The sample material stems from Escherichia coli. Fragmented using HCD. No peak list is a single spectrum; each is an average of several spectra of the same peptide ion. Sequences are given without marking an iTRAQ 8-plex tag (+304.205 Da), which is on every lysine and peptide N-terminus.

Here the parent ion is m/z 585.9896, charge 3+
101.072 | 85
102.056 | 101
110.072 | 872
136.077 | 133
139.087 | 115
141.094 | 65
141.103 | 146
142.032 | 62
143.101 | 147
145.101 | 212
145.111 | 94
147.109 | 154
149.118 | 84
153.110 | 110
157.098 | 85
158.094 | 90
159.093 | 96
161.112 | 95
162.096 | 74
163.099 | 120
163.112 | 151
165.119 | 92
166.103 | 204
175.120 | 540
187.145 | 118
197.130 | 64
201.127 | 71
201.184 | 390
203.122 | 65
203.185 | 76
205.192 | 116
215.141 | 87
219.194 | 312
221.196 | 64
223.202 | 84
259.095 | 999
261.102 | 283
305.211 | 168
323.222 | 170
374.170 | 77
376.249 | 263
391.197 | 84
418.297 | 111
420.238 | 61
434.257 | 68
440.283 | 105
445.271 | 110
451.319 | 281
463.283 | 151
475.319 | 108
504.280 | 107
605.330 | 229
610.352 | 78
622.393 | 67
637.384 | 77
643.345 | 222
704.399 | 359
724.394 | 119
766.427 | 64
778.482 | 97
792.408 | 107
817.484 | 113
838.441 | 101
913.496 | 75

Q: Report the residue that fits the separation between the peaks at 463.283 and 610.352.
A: Peak-to-peak difference 147.069; matches phenylalanine (F), residue mass 147.068.

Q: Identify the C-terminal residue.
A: Arginine, i.e. R.

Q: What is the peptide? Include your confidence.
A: ASFNNTIVTITDR
How sure: confident
Other possibilities: none found

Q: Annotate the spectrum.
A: 175.12 -> y1, 704.40 -> y6, 376.25 -> b1, 605.33 -> y5, 305.21 -> whole tag, 463.28 -> b2, 724.39 -> b4, 817.48 -> y7, 445.27 -> b2-H2O, 504.28 -> y4, 838.44 -> b5, 158.09 -> y1-NH3, 391.20 -> y3, 610.35 -> b3, 374.17 -> y3-NH3

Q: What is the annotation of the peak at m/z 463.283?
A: m/z 463.283 is labelled b2, which refers to the first 2 residues (AS), charge 1+.